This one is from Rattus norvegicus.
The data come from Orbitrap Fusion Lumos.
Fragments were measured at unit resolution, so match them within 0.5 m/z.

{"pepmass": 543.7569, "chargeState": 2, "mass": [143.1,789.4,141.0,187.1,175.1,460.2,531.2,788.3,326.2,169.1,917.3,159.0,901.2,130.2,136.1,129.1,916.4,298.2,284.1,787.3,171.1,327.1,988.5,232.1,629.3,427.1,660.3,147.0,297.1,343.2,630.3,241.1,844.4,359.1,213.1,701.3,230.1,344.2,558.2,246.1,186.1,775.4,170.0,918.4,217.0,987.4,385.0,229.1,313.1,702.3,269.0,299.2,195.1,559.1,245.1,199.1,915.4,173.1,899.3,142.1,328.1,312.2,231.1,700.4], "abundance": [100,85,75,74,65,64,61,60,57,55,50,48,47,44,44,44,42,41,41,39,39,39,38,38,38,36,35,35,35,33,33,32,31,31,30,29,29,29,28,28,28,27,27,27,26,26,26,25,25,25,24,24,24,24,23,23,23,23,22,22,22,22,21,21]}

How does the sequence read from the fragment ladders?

The precursor m/z of 543.7569 at charge 2+ translates to a neutral mass of 1085.499 Da.

y fragments, read from the C-terminus, starting with one water and one proton (19.018):
y1 175.1: +156.1 = R
y2 246.1: +71.0 = A
y3 359.1: +113.0 = L/I
y4 460.2: +101.1 = T
y5 531.2: +71.0 = A
y6 660.3: +129.1 = E
y7 775.4: +115.1 = D
Between the last y ion and the whole peptide (MH+): 311.1 = a gap that this step does not resolve

b series, N-terminal residue first, counted from a proton (1.007):
b2 241.1: +240.1 = tentatively C + H, order unknown
b3 312.2: +71.1 = A
b4 427.1: +114.9 = D

The steps fix [gap 240.1]ADEATLAR, where a mass stands for residues that they leave open. I and L are not distinguished.

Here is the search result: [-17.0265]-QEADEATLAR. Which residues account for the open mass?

240.1 Da is [-17.0265]-QE, whose residues add up to 240.075.
The peptide's calculated mass is 1085.499 Da.

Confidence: 99%
Peak assignments: y1 = 175.1, y4 = 460.2, y5 = 531.2, a3 = 284.1, b4 = 427.1, y6 = 660.3, b2 = 241.1, y3 = 359.1, a2 = 213.1, y2 = 246.1, y7 = 775.4, y2-NH3 = 229.1, b3 = 312.2